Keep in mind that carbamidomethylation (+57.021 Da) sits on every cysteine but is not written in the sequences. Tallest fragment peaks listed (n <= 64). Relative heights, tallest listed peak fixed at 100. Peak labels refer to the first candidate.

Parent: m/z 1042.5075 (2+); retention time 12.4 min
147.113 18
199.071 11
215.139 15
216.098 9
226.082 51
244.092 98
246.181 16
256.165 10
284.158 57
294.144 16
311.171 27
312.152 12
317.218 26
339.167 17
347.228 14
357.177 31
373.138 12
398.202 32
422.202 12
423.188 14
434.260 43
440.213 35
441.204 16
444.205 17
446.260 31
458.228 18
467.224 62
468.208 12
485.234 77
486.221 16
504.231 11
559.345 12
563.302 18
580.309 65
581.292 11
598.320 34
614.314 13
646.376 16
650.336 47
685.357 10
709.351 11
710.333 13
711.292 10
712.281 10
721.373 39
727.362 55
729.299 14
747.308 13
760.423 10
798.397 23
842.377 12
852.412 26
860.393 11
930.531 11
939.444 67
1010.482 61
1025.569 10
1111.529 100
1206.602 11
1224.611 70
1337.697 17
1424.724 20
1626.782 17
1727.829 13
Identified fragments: 1111.529 y11, 244.092 b2, 1224.611 y12, 939.444 y9, 1010.482 y10, 226.082 b2-H2O, 650.336 y6, 434.260 y4, 721.373 y7, 440.213 b4-H2O, 357.177 b3, 852.412 y8, 1424.724 y14, 563.302 y5, 458.228 b4, 147.113 y1, 1626.782 y16, 339.167 b3-H2O, 1337.697 y13, 246.181 y2, 215.139 internal IT, 729.299 b7-H2O, 347.228 y3, 1727.829 y17, 747.308 b7, 860.393 b8, 1206.602 y12-H2O, 216.098 a2
Match: ENITSDSLLTASMASESTVK (secure, 99%)
Modifications: none
Theoretical neutral mass: 2082.9991 Da
Precursor error: +0.7 ppm
Backbone bonds with an ion: 17 of 19
Observed mass: 2083.000 Da
Residues whose order the peaks leave open: E1-N2, S5-D6

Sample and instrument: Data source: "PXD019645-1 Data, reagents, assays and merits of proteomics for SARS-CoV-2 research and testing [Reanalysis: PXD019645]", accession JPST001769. Protease used: trypsin. MS instrument: Orbitrap Fusion Lumos.